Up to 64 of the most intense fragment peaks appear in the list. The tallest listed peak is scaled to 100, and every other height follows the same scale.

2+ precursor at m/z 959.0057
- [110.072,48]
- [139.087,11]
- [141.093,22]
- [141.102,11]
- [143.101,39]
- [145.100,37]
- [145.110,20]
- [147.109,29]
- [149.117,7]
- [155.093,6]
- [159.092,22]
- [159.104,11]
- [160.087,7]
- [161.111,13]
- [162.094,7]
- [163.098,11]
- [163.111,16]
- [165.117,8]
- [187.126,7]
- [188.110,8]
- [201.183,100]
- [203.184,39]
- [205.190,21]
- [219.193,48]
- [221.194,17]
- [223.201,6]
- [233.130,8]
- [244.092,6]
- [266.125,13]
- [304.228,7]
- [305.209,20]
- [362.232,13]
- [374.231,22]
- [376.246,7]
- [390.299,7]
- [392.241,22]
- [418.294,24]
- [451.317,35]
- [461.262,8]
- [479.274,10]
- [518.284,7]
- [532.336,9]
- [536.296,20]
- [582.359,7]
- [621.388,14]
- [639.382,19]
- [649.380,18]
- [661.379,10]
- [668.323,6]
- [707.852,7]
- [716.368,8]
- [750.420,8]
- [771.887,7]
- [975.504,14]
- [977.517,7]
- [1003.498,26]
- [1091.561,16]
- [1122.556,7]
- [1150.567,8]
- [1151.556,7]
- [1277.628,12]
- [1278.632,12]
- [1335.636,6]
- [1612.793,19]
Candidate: (+304.21)-SSGIEN(-17.03)GAFQGMK(+304.21) (confidence 0.70); alternatively another sequence or form (confidence 0.30)
Neutral mass: 1915.997 Da
Peak assignments: 451.317 y_1; 1003.498 b_8; 392.241 b_1; 536.296 b_3; 639.382 y_3; 649.380 b_4; 621.388 a_4; 975.504 a_8; 1278.632 b_10; 479.274 b_2; 1150.567 b_9; 461.262 b_2-H2O; 750.420 y_4-NH3; 582.359 y_2; 1122.556 y_8-NH3; 518.284 b_3-H2O; 1335.636 b_11

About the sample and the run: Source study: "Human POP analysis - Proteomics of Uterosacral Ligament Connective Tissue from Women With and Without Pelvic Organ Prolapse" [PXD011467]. organism=Homo sapiens. Recorded for this sample: material: uterosacral ligament connective tissue. enzyme=trypsin. Acquisition instrument: Q Exactive.